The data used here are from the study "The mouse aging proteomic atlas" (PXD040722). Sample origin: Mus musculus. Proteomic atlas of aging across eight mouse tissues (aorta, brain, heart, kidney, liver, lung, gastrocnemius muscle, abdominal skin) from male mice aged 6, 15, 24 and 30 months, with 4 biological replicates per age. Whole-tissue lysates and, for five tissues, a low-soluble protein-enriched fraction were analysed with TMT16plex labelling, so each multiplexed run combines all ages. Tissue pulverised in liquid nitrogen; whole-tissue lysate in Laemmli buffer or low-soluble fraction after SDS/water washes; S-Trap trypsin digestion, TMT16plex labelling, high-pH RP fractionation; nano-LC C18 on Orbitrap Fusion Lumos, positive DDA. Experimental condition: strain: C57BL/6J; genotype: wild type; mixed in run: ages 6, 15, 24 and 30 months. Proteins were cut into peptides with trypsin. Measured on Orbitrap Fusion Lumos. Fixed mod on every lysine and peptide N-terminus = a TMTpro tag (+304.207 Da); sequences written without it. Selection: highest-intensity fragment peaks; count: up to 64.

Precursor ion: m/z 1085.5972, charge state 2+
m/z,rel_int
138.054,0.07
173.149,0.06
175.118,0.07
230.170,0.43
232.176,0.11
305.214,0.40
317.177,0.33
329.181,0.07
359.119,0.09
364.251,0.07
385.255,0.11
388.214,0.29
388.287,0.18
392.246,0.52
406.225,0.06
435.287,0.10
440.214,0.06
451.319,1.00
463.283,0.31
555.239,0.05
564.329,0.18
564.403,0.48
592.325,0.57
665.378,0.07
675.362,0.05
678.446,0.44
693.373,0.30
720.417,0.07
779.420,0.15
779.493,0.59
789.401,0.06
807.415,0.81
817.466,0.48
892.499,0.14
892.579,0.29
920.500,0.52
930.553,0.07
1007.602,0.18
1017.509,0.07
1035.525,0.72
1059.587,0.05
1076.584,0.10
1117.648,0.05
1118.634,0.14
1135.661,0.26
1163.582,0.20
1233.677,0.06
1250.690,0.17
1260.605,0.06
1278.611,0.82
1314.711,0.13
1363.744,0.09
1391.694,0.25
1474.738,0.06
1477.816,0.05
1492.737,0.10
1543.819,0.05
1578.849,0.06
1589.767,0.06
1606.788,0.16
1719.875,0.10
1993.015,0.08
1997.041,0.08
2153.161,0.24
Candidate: SAETNIDQDITNLK [high]
Explained intensity: 77%; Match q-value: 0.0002; From protein: Dystonin (Dst, Q91ZU6)
What each peak is: whole tag (305.214) | internal TNI (329.181) | internal DQD (359.119) | a1 (364.251) | b1 (392.246) | a2 (435.287) | y1 (451.319) | b2 (463.283) | a3 (564.329) | y2 (564.403) | b3 (592.325) | a4 (665.378) | b4-H2O (675.362) | y3 (678.446) | b4 (693.373) | a5 (779.420) | y4 (779.493) | b5-H2O (789.401) | b5 (807.415) | a6 (892.499) | y5 (892.579) | b6 (920.500) | y6 (1007.602) | b7-H2O (1017.509) | b7 (1035.525) | precursor-H2O(2+) (1076.584) | y7-H2O (1117.648) | y7-NH3 (1118.634) | y7 (1135.661) | b8 (1163.582) | y8 (1250.690) | b9-H2O (1260.605) | b9 (1278.611) | b10 (1391.694) | b11-H2O (1474.738) | y10 (1477.816) | b11 (1492.737) | y11 (1578.849) | b12-NH3 (1589.767) | b12 (1606.788) | b13 (1719.875)